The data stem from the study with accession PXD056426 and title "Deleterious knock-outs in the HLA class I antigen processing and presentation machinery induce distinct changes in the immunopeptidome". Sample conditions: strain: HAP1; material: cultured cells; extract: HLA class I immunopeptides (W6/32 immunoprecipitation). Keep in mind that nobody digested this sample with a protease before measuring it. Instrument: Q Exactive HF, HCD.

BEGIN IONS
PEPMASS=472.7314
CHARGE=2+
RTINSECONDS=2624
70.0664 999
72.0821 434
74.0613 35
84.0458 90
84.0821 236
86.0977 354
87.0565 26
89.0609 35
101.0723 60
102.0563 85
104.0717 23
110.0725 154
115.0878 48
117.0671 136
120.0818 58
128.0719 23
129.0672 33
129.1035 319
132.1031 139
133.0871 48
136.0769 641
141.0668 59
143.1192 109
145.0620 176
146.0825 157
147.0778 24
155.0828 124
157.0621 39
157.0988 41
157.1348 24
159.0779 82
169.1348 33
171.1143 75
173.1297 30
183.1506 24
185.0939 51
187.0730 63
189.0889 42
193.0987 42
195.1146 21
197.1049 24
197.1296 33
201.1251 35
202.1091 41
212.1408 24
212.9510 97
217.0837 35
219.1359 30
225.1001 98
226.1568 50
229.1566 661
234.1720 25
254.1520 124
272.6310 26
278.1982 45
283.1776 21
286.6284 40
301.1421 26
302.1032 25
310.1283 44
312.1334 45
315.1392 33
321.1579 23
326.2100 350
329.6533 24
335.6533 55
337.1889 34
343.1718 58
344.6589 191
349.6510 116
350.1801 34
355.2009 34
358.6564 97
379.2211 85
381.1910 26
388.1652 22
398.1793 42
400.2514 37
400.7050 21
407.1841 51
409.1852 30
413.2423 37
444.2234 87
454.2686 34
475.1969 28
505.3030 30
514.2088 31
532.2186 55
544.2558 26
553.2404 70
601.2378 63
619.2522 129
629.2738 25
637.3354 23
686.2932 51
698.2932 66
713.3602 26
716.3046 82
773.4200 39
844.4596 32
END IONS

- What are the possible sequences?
  SGYSHSPPL, 0.99

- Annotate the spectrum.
  70.0664 (immonium P) | 86.0977 (immonium L/I) | 110.0725 (immonium H) | 117.0671 (a2) | 132.1031 (y1) | 136.0769 (immonium Y) | 145.0620 (b2) | 157.0988 (SP-CO internal) | 185.0939 (SP internal) | 195.1146 (PP internal) | 197.1049 (SH-CO internal) | 225.1001 (SH internal) | 229.1566 (y2) | 310.1283 (b6++) | 312.1334 (SHS internal) | 326.2100 (y3) | 349.6510 (b7-H2O++) | 358.6564 (b7++) | 388.1652 (YSH internal) | 398.1793 (b8-H2O++) | 400.7050 (y7++) | 407.1841 (b8++) | 409.1852 (SHSP internal) | 413.2423 (y4) | 475.1969 (YSHS internal) | 514.2088 (b5-H2O) | 532.2186 (b5) | 601.2378 (b6-H2O) | 619.2522 (b6) | 637.3354 (y6) | 698.2932 (b7-H2O) | 716.3046 (b7)

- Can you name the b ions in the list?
  b2, b5, b6, b7 and b8.

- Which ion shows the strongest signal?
  mz=70.0664; ion=immonium P; description=the immonium ion of proline

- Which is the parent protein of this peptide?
  Nuclear factor interleukin-3-regulated protein (NFIL3, Q16649), residues 253 to 261.